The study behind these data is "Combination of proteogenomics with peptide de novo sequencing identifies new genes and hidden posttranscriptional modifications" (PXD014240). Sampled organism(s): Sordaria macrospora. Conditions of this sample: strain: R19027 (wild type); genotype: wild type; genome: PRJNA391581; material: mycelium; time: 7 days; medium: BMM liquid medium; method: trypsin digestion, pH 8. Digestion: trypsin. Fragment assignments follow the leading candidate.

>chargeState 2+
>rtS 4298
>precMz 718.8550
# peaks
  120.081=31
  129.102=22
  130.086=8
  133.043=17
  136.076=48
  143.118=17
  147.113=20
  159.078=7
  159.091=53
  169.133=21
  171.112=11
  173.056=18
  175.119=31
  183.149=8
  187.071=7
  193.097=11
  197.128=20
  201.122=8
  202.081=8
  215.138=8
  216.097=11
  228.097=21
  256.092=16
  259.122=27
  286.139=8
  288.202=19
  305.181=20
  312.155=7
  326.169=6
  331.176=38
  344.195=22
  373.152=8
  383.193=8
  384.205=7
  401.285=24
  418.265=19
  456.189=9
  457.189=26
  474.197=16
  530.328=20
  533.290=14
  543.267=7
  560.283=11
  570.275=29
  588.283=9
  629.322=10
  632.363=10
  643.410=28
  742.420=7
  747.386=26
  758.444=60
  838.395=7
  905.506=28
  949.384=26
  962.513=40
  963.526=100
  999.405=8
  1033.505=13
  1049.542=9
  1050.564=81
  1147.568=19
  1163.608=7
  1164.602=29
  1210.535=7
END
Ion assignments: [(175.12, "y1+"), (288.20, "y2+"), (401.29, "y3+"), (530.33, "y4+"), (643.41, "y5+"), (758.44, "y6+"), (905.51, "y7+"), (962.51, "y8+"), (1049.54, "y9+"), (1163.61, "y10+"), (173.06, "b2+"), (256.09, "b3-H2O+"), (120.08, "imm. F")]
First choice: DGTNSGFDLELIR
Confidence in the match: 0.99
Calculated mass: 1435.6943 Da; Error: +0.8 ppm; Matched intensity: 26%; Bond coverage: 11 of 12; Protein match: Imidazole glycerol phosphate synthase hisHF (SMACR_06935, A0A8S8ZRT9); Location: 471-483; Taxon: Sordaria macrospora; Observed mass: 1435.695 Da; Order taken from the database: D1-G2